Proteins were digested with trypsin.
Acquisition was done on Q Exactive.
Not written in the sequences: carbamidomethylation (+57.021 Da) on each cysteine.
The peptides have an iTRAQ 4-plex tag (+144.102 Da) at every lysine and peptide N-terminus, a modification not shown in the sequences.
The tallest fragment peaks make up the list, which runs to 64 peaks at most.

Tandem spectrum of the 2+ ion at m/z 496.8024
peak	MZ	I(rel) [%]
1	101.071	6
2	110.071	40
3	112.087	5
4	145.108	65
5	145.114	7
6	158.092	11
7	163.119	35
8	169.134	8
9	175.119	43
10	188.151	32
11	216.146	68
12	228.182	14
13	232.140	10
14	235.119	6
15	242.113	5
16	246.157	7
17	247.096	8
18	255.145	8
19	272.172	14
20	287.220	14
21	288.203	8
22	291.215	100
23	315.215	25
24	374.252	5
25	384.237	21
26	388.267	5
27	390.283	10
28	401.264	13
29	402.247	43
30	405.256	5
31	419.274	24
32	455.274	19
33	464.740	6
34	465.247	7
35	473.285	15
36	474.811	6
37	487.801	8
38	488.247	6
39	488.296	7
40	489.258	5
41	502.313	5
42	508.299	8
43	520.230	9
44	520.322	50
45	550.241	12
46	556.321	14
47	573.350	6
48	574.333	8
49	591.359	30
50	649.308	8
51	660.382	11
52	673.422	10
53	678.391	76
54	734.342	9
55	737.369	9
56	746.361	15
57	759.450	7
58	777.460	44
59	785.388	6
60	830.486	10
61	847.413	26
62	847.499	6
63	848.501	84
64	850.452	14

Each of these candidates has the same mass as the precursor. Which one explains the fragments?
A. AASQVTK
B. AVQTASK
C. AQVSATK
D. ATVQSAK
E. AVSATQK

E, AVSATQK. b and y ions that find a matching peak: 3 for A, 5 for B, 3 for C, 3 for D and 11 for E.

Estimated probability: 99%
Identified fragments: y1 291.215, y5 678.391, b1 216.146, whole tag 145.108, y3 520.322, y6 777.460, b3 402.247, a1 188.151, y4 591.359, b2 315.215, y2 419.274, b3-H2O 384.237, b4-H2O 455.274, b4 473.285, b5-H2O 556.321, a2 287.220, y2-H2O 401.264, y5-H2O 660.382, prec-H2O²⁺ 487.801, b5 574.333, y6-H2O 759.450, y4-H2O 573.350, Q immonium 101.071, a3 374.252, y3-H2O 502.313